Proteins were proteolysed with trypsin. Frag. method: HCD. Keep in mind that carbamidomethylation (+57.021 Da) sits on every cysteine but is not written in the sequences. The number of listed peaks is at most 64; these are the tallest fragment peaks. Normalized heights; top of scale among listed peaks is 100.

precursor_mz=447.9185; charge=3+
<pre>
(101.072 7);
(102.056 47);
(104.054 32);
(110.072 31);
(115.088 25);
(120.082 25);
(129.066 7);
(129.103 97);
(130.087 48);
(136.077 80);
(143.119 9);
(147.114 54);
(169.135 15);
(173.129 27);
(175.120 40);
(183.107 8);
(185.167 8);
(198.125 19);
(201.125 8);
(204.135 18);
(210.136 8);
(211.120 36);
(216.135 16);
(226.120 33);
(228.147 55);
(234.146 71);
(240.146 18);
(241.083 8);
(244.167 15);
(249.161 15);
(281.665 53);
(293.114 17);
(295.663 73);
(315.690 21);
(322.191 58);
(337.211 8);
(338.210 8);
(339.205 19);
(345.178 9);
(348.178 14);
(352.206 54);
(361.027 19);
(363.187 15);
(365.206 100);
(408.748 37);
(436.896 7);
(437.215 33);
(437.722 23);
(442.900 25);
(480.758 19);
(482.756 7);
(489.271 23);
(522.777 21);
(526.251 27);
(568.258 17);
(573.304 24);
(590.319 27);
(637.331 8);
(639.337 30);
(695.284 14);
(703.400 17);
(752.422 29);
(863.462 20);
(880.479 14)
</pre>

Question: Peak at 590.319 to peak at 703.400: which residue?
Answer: For a gap of 113.081, the match is leucine or isoleucine (L/I), with residue mass 113.084.

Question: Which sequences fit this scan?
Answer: ARHPQLLYESK
Probability correct: 90%

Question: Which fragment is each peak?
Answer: 101.072 (imm Q); 102.056 (imm E); 110.072 (imm H); 129.103 (y1-H2O); 130.087 (y1-NH3); 136.077 (imm Y); 147.114 (y1); 183.107 (b3++); 198.125 (int. PQ-CO); 210.136 (b2-H2O); 211.120 (b2-NH3); 216.135 (y2-H2O); 226.120 (int. PQ); 228.147 (b2); 234.146 (y2); 293.114 (int. YE); 295.663 (b5++); 337.211 (a3); 339.205 (int. PQL); 345.178 (y3-H2O); 348.178 (b3-NH3); 352.206 (b6++); 363.187 (y3); 365.206 (b3); 408.748 (b7++); 480.758 (y8-NH3++); 489.271 (y8++); 526.251 (y4); 590.319 (b5); 639.337 (y5); 703.400 (b6); 752.422 (y6); 863.462 (y7-NH3); 880.479 (y7)